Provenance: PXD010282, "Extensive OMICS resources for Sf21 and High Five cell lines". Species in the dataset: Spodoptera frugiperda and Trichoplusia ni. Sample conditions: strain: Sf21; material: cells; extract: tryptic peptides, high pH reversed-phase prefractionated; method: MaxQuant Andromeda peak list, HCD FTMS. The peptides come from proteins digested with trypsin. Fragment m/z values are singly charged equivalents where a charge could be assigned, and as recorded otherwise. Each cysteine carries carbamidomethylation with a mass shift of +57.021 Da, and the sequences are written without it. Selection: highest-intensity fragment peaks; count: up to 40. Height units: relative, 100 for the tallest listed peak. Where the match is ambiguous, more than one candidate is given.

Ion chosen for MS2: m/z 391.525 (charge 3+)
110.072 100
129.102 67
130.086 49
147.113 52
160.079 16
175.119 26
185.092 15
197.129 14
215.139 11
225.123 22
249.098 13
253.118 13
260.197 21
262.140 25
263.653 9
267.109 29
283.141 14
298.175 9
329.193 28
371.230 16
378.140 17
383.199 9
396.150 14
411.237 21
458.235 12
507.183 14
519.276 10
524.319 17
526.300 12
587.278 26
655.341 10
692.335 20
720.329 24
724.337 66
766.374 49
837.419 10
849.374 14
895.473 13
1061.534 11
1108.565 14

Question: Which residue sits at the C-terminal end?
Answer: Lysine, written K.

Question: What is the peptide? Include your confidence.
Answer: M[+15.9949]ELQEHEIK (0.99)

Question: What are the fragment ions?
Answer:
* 110.072 = imm(H)
* 129.102 = y1-H2O+
* 147.113 = y1+
* 766.374 = y6-NH3+
* 130.086 = y1-NH3+
* 720.329 = b6-CH4SO+
* 260.197 = y2+
* 378.140 = internal EHE-H2O
* 371.230 = y3-H2O+
* 849.374 = b7-CH4SO+
* 396.150 = internal EHE
* 526.300 = y4+
* 655.341 = y5+
* 263.653 = y4++
* 383.199 = y6-H2O++

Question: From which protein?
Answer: Transport and Golgi organization protein 1 isoform X1 (LOC118265487, A0A9R0EHA3, Spodoptera frugiperda), residues 937 to 945; the same sequence is also encoded elsewhere (other genes: 1).